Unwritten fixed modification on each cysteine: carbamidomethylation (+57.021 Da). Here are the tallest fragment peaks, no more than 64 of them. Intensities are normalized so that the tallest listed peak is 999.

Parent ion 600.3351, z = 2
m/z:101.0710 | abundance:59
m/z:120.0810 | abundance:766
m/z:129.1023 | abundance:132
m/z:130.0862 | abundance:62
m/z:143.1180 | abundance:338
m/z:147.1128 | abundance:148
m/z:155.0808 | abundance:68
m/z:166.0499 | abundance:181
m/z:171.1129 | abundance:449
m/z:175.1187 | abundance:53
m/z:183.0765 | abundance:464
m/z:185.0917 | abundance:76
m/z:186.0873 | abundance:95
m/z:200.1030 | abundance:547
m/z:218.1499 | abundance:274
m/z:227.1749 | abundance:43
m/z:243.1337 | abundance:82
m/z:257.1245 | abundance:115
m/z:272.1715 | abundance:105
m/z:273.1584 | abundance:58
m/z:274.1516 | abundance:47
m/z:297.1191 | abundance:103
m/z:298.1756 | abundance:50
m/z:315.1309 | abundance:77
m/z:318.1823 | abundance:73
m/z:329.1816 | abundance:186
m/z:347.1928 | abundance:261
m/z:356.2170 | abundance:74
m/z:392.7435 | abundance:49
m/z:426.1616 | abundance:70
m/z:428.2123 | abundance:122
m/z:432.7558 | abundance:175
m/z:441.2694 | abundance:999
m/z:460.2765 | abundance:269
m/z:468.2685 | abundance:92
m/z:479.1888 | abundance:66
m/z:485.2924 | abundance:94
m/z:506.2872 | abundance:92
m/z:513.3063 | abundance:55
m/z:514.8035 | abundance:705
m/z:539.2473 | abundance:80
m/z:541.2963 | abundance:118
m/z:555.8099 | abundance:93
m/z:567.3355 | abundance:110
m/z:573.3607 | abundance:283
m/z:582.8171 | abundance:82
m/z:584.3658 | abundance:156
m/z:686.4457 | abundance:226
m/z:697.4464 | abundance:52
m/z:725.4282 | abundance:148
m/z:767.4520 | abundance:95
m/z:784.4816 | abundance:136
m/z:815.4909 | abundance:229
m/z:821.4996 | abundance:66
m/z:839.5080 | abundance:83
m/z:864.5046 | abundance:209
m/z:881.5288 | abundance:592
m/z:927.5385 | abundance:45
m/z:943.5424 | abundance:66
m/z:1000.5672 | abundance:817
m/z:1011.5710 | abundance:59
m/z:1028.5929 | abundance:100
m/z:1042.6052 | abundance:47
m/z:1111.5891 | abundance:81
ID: AQGQELLIEAK, probability 99%
Mods: none | Chemical formula: C52H90N14O18 | Mass error: -0.1 ppm | Explained intensity: 39% | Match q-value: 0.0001 | Precursor neutral mass: 1198.656 Da | Order taken from the database: A1-Q2
Peak annotations: [(101.0710, "imm. Q"), (129.1023, "y1-H2O"), (130.0862, "y1-NH3"), (147.1128, "y1"), (183.0765, "b2-NH3"), (200.1030, "b2"), (218.1499, "y2"), (257.1245, "b3"), (297.1191, "internal GQE-H2O"), (315.1309, "internal GQE"), (329.1816, "y3-H2O"), (347.1928, "y3"), (356.2170, "internal ELL"), (428.2123, "internal GQEL"), (460.2765, "y4"), (555.8099, "y10-H2O(2+)"), (573.3607, "y5"), (686.4457, "y6"), (815.4909, "y7"), (943.5424, "y8"), (1000.5672, "y9")]

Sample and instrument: For digestion, trypsin was used. Acquisition details: instrument Q Exactive, fragmentation HCD.